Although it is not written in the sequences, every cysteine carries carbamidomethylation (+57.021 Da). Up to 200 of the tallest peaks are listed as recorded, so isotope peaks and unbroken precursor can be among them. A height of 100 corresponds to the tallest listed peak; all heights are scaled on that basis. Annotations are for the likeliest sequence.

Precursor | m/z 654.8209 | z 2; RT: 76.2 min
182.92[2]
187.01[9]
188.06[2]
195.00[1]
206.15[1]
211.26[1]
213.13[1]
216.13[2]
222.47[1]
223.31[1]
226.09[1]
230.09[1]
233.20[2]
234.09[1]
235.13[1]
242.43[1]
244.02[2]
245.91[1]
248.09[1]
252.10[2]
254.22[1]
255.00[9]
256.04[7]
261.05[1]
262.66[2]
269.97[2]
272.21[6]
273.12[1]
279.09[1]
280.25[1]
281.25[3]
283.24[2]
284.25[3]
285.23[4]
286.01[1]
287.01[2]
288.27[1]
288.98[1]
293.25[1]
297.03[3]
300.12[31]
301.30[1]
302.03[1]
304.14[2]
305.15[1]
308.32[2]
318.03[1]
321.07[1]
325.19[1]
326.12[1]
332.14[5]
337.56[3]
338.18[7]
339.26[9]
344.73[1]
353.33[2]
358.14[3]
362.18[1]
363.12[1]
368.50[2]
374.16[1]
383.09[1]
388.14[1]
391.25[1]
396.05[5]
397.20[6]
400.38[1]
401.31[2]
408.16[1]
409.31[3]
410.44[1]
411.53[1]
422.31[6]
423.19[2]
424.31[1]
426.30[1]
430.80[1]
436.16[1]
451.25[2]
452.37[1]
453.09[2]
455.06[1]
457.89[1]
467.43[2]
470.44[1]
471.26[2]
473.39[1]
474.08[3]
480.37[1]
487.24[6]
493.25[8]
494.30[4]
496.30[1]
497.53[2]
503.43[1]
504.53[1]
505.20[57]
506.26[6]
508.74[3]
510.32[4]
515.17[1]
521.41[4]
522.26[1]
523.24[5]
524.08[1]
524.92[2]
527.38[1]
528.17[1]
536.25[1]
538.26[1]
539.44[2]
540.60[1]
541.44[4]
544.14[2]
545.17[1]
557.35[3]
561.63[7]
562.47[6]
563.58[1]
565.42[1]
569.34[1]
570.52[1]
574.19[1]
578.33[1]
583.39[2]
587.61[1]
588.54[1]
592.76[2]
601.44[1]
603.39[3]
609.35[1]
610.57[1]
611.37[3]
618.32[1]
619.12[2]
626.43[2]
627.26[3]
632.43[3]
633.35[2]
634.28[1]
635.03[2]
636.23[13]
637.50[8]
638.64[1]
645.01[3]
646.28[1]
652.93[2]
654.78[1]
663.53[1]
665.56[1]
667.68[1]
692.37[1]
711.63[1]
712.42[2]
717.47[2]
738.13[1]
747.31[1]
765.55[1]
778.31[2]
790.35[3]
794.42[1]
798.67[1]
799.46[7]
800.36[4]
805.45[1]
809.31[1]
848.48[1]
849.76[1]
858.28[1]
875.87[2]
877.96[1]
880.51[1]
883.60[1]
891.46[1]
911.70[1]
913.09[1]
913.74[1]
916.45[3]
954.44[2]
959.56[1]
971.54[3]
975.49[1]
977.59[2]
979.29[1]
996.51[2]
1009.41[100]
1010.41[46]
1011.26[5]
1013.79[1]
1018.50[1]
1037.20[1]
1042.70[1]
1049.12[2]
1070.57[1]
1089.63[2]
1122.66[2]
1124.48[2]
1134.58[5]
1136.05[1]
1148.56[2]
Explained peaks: {"338.18": "y2 +YR", "409.31": "y3 +A", "523.24": "y4 +N", "799.46": "y6 +M(ox)E", "1009.41": "y8 +PL", "187.01": "b2 +DA", "300.12": "b3 +L", "397.20": "b4 +P", "510.32": "b5 +L", "971.54": "b9", "1134.58": "b10 +Y", "493.25": "b5-NH3", "954.44": "b9-NH3", "272.21": "a3", "505.20": "y4-H2O or y8 2+", "410.44": "y3 13C", "524.08": "y4 13C", "800.36": "y6 13C", "1010.41": "y8 13C"}
ID: DALPLM(ox)ENAYR [near certain]
Formula: C56H89N15O19S
Precursor error: +7.1 ppm
Bond coverage: 8 of 10
Organism: Escherichia coli
Precursor neutral mass: 1307.627 Da
Stretches of unproven order: D1-A2, M6-E7

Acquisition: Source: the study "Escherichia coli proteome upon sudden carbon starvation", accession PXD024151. Sampled organism(s): Escherichia coli. Recorded for this sample: material: cells. Proteolysis: trypsin. Instrument: LTQ Orbitrap Elite (fragmentation by CID). The fragment scans are low resolution (about ±0.5 m/z).